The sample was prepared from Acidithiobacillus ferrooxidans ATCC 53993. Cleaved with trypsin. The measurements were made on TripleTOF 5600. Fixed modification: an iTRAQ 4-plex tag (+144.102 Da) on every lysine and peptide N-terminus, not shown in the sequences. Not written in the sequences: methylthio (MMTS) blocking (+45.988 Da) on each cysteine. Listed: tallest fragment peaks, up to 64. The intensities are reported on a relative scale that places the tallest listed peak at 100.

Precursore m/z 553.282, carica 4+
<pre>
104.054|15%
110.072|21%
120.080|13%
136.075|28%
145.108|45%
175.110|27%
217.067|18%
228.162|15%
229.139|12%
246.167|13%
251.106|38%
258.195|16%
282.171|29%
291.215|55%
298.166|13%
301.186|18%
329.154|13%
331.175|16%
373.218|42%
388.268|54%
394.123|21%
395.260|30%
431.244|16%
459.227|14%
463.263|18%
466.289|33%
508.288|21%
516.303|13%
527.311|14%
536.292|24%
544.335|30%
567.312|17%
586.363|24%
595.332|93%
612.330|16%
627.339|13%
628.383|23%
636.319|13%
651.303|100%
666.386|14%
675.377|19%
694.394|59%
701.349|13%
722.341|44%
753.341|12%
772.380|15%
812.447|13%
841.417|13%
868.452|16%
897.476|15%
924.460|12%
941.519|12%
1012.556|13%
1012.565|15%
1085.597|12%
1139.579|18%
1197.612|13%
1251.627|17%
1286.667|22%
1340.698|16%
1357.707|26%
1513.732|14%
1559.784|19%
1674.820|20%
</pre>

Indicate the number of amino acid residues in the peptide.
16 residues.

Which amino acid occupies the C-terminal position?
K, lysine.

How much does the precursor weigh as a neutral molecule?
A neutral mass of 2209.099 Da follows from (m/z − 1.00728) × 4.

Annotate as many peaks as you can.
291.215: y1
388.268: y2
1286.667: y9
1357.707: y10
1559.784: y12
1674.820: y13
258.195: b1
373.218: b2
536.292: b3
651.303: b4
722.341: b5
941.519: y6-NH3
1012.565: y7-NH3
1340.698: y10-NH3
508.288: a3
394.123: int. DYD
104.054: imm(M)
136.075: imm(Y)
145.108: tag ion

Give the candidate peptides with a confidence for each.
IDYDAMAEQAERERPK [confident]

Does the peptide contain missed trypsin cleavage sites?
1 left uncut: after R12.